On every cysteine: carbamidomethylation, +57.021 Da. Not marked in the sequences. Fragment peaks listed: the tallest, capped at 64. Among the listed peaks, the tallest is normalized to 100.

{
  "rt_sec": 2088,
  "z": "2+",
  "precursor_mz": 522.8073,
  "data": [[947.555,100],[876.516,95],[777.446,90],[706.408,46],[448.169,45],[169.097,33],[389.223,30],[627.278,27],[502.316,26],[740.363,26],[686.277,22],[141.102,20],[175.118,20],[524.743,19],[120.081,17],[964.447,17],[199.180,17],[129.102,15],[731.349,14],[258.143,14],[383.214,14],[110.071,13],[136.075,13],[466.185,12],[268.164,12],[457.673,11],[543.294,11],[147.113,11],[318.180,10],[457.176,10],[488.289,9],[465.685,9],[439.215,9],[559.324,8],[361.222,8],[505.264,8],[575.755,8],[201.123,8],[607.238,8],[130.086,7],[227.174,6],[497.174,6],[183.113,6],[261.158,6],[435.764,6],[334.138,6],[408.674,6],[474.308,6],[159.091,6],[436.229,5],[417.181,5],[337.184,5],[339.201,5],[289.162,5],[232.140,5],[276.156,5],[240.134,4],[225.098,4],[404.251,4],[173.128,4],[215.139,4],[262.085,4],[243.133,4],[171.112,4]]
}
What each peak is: F immonium = 120.081; y1-H2O = 129.102; y1-NH3 = 130.086; a2 = 141.102; y1 = 147.113; b2 = 169.097; AV internal = 171.112; LL-CO internal = 199.180; LE-CO internal = 215.139; LL internal = 227.174; LE internal = 243.133; y2-H2O = 258.143; FL internal = 261.158; b3 = 268.164; y2 = 276.156; GFL internal = 318.180; b4 = 339.201; y7(2+) = 389.223; y4 = 502.316; b6 = 543.294; y6 = 706.408; y7 = 777.446; y8 = 876.516; y9 = 947.555
Sequence: PAVAGFLLEK, almost certain
Molecular formula: C50H81N11O13; Calculated mass: 1043.6015 Da; Precursor error: -1.4 ppm; Share of listed intensity explained: 58%; Bonds covered: 7 of 9; Neutral mass: 1043.600 Da; Order taken from the database: G5-F6

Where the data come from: The biological source of the sample is Polytomella sp. SAG 198.80. The study asks which metabolic pathways let the non-photosynthetic green alga Polytomella sp. assimilate butyrate, a volatile fatty acid found in dark fermentation effluents. Cells were grown on acetate or butyrate at 1 gC/L, sampled in exponential phase and compared by label-free quantitative proteomics, with three biological replicates per carbon source. The sample: strain: SAG 198.80; material: cells; medium: HBP medium with butyrate (1 gC/L); time: exponential growth phase. enzyme=trypsin. Tandem mass spectra were obtained on Q Exactive HF.